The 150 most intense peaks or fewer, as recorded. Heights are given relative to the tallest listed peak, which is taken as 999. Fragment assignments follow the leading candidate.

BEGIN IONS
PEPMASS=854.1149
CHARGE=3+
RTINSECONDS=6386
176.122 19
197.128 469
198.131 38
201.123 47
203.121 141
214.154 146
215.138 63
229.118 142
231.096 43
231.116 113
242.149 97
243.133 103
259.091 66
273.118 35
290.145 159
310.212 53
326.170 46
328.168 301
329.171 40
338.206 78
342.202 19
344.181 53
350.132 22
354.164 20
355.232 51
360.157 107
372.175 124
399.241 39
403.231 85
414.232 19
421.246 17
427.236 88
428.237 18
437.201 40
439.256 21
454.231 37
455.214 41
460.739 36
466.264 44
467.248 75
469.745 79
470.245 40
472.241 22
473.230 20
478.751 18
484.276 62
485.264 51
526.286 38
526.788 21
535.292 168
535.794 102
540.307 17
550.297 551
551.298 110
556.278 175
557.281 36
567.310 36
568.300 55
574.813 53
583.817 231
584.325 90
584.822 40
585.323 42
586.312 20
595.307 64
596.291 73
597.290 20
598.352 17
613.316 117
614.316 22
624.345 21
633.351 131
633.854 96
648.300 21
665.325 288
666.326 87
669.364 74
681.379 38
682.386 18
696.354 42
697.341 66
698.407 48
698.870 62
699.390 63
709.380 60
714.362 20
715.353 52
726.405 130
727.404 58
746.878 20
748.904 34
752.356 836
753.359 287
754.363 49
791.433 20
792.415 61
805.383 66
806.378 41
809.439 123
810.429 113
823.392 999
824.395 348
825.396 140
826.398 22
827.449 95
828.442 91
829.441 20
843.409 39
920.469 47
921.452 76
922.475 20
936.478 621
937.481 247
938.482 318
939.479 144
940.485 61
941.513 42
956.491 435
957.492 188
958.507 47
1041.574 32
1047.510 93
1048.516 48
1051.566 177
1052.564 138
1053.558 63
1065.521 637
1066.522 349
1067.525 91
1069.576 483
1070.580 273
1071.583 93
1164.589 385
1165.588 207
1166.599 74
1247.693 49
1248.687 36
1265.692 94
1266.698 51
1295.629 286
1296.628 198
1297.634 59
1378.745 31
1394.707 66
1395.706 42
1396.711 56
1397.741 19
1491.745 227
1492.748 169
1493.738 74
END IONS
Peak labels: 290.145 [y(2)], 403.231 [y(3)], 550.297 [y(4)], 665.325 [y(5)], 752.356 [y(6)], 823.392 [y(7)], 936.478 [y(8)], 1065.521 [y(9)], 1164.589 [y(10)], 1295.629 [y(11)], 1394.707 [y(12)], 1491.745 [y(13)], 242.149 [b(2)], 355.232 [b(3)], 484.276 [b(4)], 613.316 [b(5)], 726.405 [b(6)], 827.449 [b(7)], 956.491 [b(8)], 1069.576 [b(9)], 1265.692 [b(11)], 273.118 [y(2)-NH3], 648.300 [y(5)-NH3], 805.383 [y(7)-H2O], 1047.510 [y(9)-H2O], 338.206 [b(3)-NH3], 466.264 [b(4)-H2O], 467.248 [b(4)-NH3], 595.307 [b(5)-H2O], 596.291 [b(5)-NH3], 709.380 [b(6)-NH3], 809.439 [b(7)-H2O], 810.429 [b(7)-NH3], 938.482 [b(8)-H2O], 1051.566 [b(9)-H2O], 1247.693 [b(11)-H2O], 214.154 [a(2)], 585.323 [a(5)], 698.407 [a(6)], 1041.574 [a(9)], 197.128 [internal PV], 201.123 [internal VE-CO], 203.121 [internal VM-CO], 215.138 [internal LT], 229.118 [internal VE], 231.096 [internal TE], 231.116 [internal VM], 243.133 [internal LE], 259.091 [internal EE], 310.212 [internal LPV], 326.170 [internal ELT-H2O], 328.168 [internal PVM], 342.202 [internal VEL], 344.181 [internal ELT], 350.132 [internal SDF], 354.164 [internal LEE-H2O], 360.157 [internal MVE], 372.175 [internal LEE], 427.236 [internal PVMV], 439.256 [internal ELPV], 556.278 [internal PVMVE], 669.364 [internal PVMVEL], 198.131 [internal PV iso1], 329.171 [internal PVM iso1], 428.237 [internal PVMV iso1], 551.298 [y(4) iso1], 557.281 [internal PVMVE iso1], 597.290 [b(5)-NH3 iso1], 614.316 [b(5) iso1], 666.326 [y(5) iso1], 727.404 [b(6) iso1], 753.359 [y(6) iso1], 754.363 [y(6) iso2], 824.395 [y(7) iso1], 825.396 [y(7) iso2], 826.398 [y(7) iso3], 937.481 [y(8) iso1], 939.479 [b(8)-H2O iso1], 940.485 [b(8)-H2O iso2], 957.492 [b(8) iso1], 1048.516 [y(9)-H2O iso1], 1052.564 [b(9)-H2O iso1], 1066.522 [y(9) iso1], 1067.525 [y(9) iso2], 1070.580 [b(9) iso1], 1071.583 [b(9) iso2], 1165.588 [y(10) iso1], 1166.599 [y(10) iso2], 1248.687 [b(11)-H2O iso1], 1266.698 [b(11) iso1], 1296.628 [y(11) iso1], 1297.634 [y(11) iso2], 1395.706 [y(12) iso1], 1396.711 [y(12) iso2], 1492.748 [y(13) iso1]
Sequence: QILEELTELPVMVELASDFLDR
Confidence: 99%
Could also be: none
Modifications: none; Error: +3.4 ppm; Matched intensity: 84%; Bond coverage: 19 of 21; Precursor neutral mass: 2559.323 Da

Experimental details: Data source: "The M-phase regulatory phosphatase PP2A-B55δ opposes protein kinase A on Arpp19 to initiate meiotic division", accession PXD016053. Material from Xenopus laevis was analysed. The study asks which phosphatase dephosphorylates Arpp19 at serine 109 to release Xenopus oocytes from prophase arrest in response to progesterone, and identifies PP2A-B55δ. Proteomic analysis by LC-MS/MS was used in support of this work. Cleavage enzyme: trypsin. Instrument: Q Exactive Plus.